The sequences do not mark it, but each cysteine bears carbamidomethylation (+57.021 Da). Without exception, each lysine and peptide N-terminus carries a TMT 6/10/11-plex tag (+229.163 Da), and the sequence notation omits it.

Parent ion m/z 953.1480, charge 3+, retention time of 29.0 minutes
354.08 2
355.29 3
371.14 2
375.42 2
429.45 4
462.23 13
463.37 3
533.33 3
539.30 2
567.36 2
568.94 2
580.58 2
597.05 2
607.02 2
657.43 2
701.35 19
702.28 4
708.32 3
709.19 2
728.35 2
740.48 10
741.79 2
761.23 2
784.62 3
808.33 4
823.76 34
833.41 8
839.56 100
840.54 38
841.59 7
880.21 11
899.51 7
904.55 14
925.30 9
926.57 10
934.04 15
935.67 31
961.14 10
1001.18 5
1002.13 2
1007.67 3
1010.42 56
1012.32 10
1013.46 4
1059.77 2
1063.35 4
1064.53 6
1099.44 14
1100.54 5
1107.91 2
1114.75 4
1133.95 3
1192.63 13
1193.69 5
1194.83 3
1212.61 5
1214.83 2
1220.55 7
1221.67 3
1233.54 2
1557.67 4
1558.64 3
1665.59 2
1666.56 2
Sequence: GAAPTLVPQQPEQVLSSGS[Phospho]PAASEAR
ID confidence: firm, 98%
Lower-ranked matches: none
Mods: phosphorylation on S19; Elemental formula: C116[13C]4H199N33[15N]O44P; Precursor error: +0.0 ppm; Bond coverage: 11 of 25; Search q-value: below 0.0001; Protein match: Pro-interleukin-16 (IL16, Q14005); Protein positions: 890-915; Neutral mass: 2856.422 Da; Residues the ladder does not order: G1-L6, P8-Q9, P11-V14, G18-S19, P20-A21, S23-R26
Ions assigned: y4 (462.23), y5 (533.33), y7 (701.35), y7 isotope (702.28), b6 (740.48), b14++ (823.76), y16++ (833.41), b7 (839.56), b7 isotope (840.54), b15++ (880.21), y9 (925.30), y19-H3PO4++ (961.14), y19++ (1010.42), y10 (1012.32), y10 isotope (1013.46), y20++ (1059.77), b9 (1064.53), y11 (1099.44), y11 isotope (1100.54), b10 (1192.63), b10 isotope (1193.69), y12 (1212.61), y16 (1665.59), y16 isotope (1666.56)

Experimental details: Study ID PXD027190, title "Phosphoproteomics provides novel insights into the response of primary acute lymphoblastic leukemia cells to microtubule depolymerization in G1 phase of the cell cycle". The sample material stems from Homo sapiens. The study asks which protein expression and phosphorylation changes follow microtubule depolymerization by vincristine in G1-phase primary acute lymphoblastic leukemia cells. Elutriated G1 cells were treated with vehicle or vincristine for 12 h, with or without palbociclib pretreatment to block death induction, in biological triplicate and measured by TMT-multiplexed phosphoproteomics and total proteomics. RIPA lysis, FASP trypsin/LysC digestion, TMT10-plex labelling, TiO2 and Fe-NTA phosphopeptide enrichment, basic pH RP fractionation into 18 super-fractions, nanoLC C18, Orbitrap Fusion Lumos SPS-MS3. Experimental condition: strain: ALL-5 primary acute lymphoblastic leukemia cells; material: cells (G1 phase, elutriated); health: acute lymphoblastic leukemia; medium: Iscove's Modified Dulbecco's Medium with supplements; extract: phosphopeptide enriched (TiO2 and Fe-NTA). The protease here was trypsin. Spectrometer: Orbitrap Fusion Lumos. The fragment scans are low resolution (about ±0.5 m/z).